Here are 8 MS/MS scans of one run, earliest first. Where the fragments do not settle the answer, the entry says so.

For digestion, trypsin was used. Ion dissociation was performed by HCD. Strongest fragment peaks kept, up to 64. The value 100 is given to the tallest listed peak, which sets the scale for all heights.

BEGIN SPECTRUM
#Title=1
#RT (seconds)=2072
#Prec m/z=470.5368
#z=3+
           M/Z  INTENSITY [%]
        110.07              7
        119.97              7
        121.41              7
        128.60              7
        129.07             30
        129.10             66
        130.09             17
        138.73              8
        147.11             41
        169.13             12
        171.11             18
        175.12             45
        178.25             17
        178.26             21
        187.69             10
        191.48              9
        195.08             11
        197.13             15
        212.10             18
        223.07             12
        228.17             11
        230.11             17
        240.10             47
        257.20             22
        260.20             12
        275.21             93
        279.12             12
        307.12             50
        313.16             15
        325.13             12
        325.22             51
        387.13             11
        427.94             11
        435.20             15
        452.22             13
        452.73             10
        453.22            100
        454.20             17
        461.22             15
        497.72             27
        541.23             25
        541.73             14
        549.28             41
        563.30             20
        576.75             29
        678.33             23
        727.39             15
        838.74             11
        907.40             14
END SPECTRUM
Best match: EQASSNDDMERK, 0.99
Assigned peaks: 129.10 [y1-H2O], 130.09 [y1-NH3], 147.11 [y1], 230.11 [a2], 240.10 [b2-H2O], 454.20 [y7++], 497.72 [y8++], 541.23 [y9++], 563.30 [y4], 576.75 [y10++], 678.33 [y5], 907.40 [y7]

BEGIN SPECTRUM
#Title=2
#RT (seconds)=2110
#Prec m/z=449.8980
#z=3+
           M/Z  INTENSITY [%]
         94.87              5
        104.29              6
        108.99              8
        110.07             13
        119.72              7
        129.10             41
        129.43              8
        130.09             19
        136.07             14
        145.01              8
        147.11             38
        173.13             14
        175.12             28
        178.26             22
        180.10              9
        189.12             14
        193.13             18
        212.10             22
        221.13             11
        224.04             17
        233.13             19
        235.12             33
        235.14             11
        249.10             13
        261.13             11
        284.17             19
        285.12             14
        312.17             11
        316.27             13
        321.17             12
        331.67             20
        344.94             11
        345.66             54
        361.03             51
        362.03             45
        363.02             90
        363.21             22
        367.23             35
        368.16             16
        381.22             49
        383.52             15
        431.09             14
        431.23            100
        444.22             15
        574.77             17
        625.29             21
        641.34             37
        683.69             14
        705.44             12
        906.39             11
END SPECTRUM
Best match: KTHEPNPYPHK, 0.80
Assigned peaks: 110.07 [imm H], 129.10 [y1-H2O], 130.09 [y1-NH3], 136.07 [imm Y], 147.11 [y1], 284.17 [y2], 321.17 [y5++], 345.66 [b6-NH3++], 363.21 [y3-H2O], 381.22 [y3], 444.22 [precursor-NH3+++], 641.34 [y5]

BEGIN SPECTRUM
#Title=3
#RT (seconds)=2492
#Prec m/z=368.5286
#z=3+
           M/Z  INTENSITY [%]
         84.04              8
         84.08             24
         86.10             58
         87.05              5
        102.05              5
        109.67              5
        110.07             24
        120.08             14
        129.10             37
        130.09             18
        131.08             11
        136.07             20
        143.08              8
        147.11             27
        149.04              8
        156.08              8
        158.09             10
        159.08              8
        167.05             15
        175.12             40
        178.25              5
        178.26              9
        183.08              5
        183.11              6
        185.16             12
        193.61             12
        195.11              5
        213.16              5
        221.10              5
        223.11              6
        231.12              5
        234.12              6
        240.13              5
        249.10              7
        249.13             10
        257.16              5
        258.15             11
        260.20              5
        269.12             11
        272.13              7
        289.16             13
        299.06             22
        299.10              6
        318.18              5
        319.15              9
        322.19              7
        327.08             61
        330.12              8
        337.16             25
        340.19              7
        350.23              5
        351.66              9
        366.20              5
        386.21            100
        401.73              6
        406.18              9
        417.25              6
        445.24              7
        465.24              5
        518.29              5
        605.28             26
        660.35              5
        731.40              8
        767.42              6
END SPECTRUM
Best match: AQHPGNIPNR, 0.80
Assigned peaks: 84.04 [imm Q-NH3], 86.10 [imm L/I], 87.05 [imm N], 110.07 [imm H], 158.09 [y1-NH3], 175.12 [y1], 183.08 [b2-NH3], 193.61 [y3++], 269.12 [internal-PGN], 272.13 [y2-NH3], 289.16 [y2], 319.15 [b3-H2O], 337.16 [b3], 386.21 [y3], 406.18 [internal-HPGN], 605.28 [b6], 767.42 [y7]

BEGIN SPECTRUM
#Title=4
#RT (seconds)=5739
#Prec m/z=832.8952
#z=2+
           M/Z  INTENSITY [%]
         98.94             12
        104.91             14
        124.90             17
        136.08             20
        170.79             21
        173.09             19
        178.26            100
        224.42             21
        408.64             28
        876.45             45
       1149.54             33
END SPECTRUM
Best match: ATVDEC[+71.0371]VLADFDPAK, 0.60
Assigned peaks: 173.09 [b2], 876.45 [y8], 1149.54 [y10]

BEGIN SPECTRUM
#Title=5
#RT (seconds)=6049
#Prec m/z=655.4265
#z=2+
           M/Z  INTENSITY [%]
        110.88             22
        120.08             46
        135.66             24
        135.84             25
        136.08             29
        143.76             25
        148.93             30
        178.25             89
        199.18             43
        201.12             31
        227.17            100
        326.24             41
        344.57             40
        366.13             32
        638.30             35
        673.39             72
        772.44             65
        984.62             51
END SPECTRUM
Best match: ILVVLVGLPATSK, 0.90
Assigned peaks: 199.18 [a2], 227.17 [b2], 326.24 [b3], 673.39 [y7], 772.44 [y8], 984.62 [y10]

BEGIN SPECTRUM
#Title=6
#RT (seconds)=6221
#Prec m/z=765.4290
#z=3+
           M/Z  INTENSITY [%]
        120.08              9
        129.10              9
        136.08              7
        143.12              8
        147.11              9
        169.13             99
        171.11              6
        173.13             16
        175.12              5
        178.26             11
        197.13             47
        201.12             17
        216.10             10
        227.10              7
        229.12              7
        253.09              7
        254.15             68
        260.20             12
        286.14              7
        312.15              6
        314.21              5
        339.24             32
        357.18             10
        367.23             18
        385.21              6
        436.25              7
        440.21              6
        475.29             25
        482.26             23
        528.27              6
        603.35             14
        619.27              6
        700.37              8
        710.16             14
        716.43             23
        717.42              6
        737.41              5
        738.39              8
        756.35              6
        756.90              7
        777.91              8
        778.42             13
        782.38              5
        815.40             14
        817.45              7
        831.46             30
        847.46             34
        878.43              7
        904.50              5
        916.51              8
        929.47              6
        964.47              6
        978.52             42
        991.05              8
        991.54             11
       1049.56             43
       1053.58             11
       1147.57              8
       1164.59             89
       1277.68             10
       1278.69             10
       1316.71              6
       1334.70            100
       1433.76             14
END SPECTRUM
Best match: SLLSSIPESTLLHVGTIQVSGR, 0.80
Assigned peaks: 173.13 [a2], 175.12 [y1], 201.12 [b2], 314.21 [b3], 817.45 [y8], 847.46 [y16++], 916.51 [y9], 991.05 [y19++], 1053.58 [y10]

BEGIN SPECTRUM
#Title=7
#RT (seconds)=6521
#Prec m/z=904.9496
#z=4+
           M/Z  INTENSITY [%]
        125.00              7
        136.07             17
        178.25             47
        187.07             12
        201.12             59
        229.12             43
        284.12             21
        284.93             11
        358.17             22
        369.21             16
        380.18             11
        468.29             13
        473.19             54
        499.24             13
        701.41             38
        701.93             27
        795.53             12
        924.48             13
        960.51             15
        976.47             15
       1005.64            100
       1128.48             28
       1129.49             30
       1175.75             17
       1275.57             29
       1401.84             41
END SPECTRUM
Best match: DLEDIGAGDQGIM(+15.99)FGYATDETPEGLPLTILLAHK, 0.60
Assigned peaks: 136.07 [imm Y], 187.07 [internal-EG], 201.12 [a2], 229.12 [b2], 358.17 [b3], 468.29 [y4], 473.19 [b4], 701.41 [y13++], 1005.64 [y9], 1175.75 [y11], 1401.84 [y13]

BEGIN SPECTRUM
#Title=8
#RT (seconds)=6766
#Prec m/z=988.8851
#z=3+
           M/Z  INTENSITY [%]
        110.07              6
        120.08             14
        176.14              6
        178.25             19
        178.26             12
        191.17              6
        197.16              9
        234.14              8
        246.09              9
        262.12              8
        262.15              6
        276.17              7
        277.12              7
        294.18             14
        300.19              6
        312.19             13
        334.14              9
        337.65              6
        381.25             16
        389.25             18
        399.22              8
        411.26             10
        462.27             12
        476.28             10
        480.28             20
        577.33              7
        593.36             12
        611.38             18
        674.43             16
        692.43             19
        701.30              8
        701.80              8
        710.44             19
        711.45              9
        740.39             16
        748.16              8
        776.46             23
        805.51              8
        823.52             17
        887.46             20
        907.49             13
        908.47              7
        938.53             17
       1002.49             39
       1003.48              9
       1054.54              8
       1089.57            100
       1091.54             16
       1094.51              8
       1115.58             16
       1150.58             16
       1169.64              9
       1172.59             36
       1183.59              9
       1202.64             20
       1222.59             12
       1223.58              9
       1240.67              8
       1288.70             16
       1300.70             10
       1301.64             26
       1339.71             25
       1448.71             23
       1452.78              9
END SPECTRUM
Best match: KFLPAADALLEMIVLHLPSPVTAQAYR, 0.90
Assigned peaks: 110.07 [imm H], 120.08 [imm F], 276.17 [b2], 389.25 [b3], 399.22 [b8-NH3++], 887.46 [y8-H2O], 938.53 [b17++], 1089.57 [y10], 1169.64 [b11], 1202.64 [y11], 1288.70 [y24++], 1300.70 [b12], 1339.71 [y12], 1452.78 [y13]